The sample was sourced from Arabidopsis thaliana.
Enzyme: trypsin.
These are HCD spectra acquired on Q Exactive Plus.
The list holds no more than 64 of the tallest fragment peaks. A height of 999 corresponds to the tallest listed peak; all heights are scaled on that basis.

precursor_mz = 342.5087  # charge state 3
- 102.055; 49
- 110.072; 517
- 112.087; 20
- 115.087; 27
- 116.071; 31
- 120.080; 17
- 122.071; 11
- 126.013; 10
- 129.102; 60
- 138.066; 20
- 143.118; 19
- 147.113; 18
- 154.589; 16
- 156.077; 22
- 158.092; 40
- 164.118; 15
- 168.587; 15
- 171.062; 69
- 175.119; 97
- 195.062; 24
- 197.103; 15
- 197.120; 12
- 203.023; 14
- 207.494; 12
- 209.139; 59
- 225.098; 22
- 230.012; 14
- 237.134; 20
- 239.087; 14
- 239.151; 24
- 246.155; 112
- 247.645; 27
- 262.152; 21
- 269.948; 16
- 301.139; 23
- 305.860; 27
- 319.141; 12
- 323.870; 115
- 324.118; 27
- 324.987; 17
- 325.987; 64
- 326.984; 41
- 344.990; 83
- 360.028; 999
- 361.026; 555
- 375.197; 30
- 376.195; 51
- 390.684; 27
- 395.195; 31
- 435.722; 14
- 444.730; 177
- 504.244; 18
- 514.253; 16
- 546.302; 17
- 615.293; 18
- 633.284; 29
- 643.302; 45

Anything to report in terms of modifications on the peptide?
Modifications to report: none.

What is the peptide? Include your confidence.
HVREEEAR
How sure: 0.99

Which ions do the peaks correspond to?
102.055 [Imm-E], 110.072 [Imm-H], 112.087 [Imm-R-NH3], 158.092 [y1-NH3+], 175.119 [y1+], 197.120 [b3++], 209.139 [a2+], 237.134 [b2+], 246.155 [y2+], 375.197 [y3+], 390.684 [b6++], 395.195 [y6++], 435.722 [y7-H2O++], 444.730 [y7++], 504.244 [y4+], 633.284 [y5+]